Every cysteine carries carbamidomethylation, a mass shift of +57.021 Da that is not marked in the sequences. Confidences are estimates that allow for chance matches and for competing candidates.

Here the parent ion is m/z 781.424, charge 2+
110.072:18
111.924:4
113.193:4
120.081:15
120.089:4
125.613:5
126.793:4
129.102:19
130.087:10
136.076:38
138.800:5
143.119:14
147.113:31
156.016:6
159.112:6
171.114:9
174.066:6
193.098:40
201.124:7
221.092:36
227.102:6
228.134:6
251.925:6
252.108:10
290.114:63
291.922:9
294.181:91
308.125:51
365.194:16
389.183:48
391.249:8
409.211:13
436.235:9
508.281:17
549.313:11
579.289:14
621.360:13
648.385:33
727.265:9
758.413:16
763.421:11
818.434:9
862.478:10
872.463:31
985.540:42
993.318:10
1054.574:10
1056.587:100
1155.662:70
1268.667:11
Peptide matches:
1. GYSVVAINHIVDFK - 0.99
Mods: none
Chemical formula: C73H112N18O20
Calculated mass: 1560.8300 Da
Explained intensity: 81%
Taxon: Homo sapiens
Order not shown by the fragments: G1-Y2
Labelled peaks:
m/z 110.072: immonium H
m/z 120.081: immonium F
m/z 129.102: y1-18
m/z 130.087: y1-17
m/z 136.076: immonium Y
m/z 143.119: internal VA-28
m/z 147.113: y1
m/z 171.114: internal VA
m/z 193.098: a2
m/z 221.092: b2
m/z 228.134: internal IN
m/z 252.108: internal NH
m/z 290.114: b3-18
m/z 294.181: y2
m/z 308.125: b3
m/z 365.194: internal INH
m/z 389.183: b4-18
m/z 409.211: y3
m/z 508.281: y4
m/z 621.360: y5
m/z 758.413: y6
m/z 872.463: y7
m/z 985.540: y8
m/z 1054.574: b10
m/z 1056.587: y9
m/z 1155.662: y10
m/z 1268.667: b12

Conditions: Species: Homo sapiens. Ion dissociation was performed by HCD.